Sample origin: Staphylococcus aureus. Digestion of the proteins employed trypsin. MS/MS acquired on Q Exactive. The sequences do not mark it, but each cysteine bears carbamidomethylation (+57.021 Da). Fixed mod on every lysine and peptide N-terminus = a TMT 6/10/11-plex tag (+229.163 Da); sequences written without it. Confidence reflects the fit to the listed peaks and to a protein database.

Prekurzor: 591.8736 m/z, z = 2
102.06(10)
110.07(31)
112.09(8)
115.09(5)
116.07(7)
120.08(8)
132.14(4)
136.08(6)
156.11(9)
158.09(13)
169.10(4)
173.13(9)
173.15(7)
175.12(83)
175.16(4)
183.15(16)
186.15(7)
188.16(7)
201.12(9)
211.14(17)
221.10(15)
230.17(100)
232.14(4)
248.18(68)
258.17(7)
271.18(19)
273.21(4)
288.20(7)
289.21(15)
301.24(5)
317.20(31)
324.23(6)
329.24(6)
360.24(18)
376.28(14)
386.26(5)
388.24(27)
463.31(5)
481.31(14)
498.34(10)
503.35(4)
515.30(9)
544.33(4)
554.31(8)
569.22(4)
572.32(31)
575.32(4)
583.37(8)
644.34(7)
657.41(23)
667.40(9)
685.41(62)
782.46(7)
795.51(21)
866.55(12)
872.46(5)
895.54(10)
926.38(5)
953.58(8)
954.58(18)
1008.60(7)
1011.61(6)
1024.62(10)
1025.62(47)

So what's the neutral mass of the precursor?
1181.733 Da, which is the difference m/z − 1.00728 multiplied by 2.

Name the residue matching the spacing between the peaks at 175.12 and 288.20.
Delta = 113.08; match: leucine or isoleucine (L/I) (residue mass 113.08).

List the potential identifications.
* SAPSLPILR 99%

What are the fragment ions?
[(230.17, "intact tag"), (175.12, "y1"), (685.41, "b5"), (317.20, "b1"), (572.32, "b4"), (388.24, "b2"), (657.41, "a5"), (795.51, "y7"), (271.18, "y2-NH3"), (360.24, "a2"), (211.14, "int LP"), (183.15, "int LP-CO"), (289.21, "a1"), (481.31, "y4-NH3"), (158.09, "y1-NH3"), (866.55, "y8"), (895.54, "b7"), (498.34, "y4"), (173.13, "int SL-CO"), (201.12, "int SL"), (667.40, "b5-H2O"), (112.09, "Imm-R-NH3"), (554.31, "b4-H2O"), (782.46, "b6"), (288.20, "y2"), (324.23, "int LPI"), (544.33, "a4"), (169.10, "int AP")]

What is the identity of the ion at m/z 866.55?
m/z 866.55 is identified as y8, representing the last 8 residues (APSLPILR), charge 1+.

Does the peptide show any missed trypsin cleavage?
None were missed.